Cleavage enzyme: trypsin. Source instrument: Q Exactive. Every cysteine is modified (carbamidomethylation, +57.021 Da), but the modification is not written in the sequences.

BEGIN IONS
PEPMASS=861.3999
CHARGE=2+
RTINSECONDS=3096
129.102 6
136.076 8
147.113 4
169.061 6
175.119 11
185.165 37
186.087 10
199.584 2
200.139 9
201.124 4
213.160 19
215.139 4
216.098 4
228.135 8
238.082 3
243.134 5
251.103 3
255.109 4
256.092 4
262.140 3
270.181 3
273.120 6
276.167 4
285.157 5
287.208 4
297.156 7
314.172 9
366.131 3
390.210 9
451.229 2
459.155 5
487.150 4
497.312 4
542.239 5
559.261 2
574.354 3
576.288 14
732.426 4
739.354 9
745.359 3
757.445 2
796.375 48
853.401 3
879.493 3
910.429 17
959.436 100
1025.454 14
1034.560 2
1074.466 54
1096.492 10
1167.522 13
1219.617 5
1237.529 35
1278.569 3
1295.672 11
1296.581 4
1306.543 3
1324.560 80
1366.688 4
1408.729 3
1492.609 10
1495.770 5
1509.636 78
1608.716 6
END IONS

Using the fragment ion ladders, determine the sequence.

For the precursor at m/z 861.3999 in charge state 2+, the neutral mass is 1720.785 Da.

y ladder as read from the C-terminus, with water plus a proton (19.018) as the base:
y1 175.119: +156.101 = R
y2 276.167: +101.048 = T
y3 390.210: +114.043 = N
y4 576.288: +186.078 = W
y5 739.354: +163.066 = Y
y6 796.375: +57.021 = G
y7 959.436: +163.061 = Y
y8 1074.466: +115.030 = D
y9 1237.529: +163.063 = Y
y10 1324.560: +87.031 = S
y12 1509.636: +185.076 = a gap (could be A + N, or G + Q, in either order)
y13 1608.716: +99.080 = V
Delta mass, final y ion to intact peptide (MH+): 113.08 = L/I

Take a proton (1.007) as the start and read the b series from the N-terminus:
b2 213.160: +212.153 = a gap (could be L/I + V, in either order)
b3 270.181: +57.021 = G

b 270.181 plus y 1324.560 differs from the neutral mass plus two protons by 128.06 = Q

The peptide IVGQSYDYGYWNTR is the match, with a theoretical mass of 1720.785 Da. The mass differences alone cannot distinguish L from I.

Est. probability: 99%
Fragment matches: 136.08 = Imm-Y, 175.12 = y1, 185.17 = a2, 186.09 = internal-GQ, 213.16 = b2, 216.10 = internal-QS, 251.10 = internal-SY, 255.11 = internal-GQS-H2O, 270.18 = b3, 273.12 = internal-GQS, 276.17 = y2, 285.16 = internal-VGQ, 366.13 = internal-SYD, 390.21 = y3, 559.26 = y4-NH3, 576.29 = y4, 739.35 = y5, 745.36 = b7-H2O, 796.38 = y6, 959.44 = y7, 1074.47 = y8, 1237.53 = y9, 1306.54 = y10-H2O, 1324.56 = y10, 1492.61 = y12-NH3, 1509.64 = y12, 1608.72 = y13
Likely co-fragmented peptide: NISIGGTNSFGTGGIVTK (2+, m/z 861.96): 147.11 = y1, 228.14 = b2, 574.35 = y6, 732.43 = y8, 879.49 = y9, 1495.77 = y16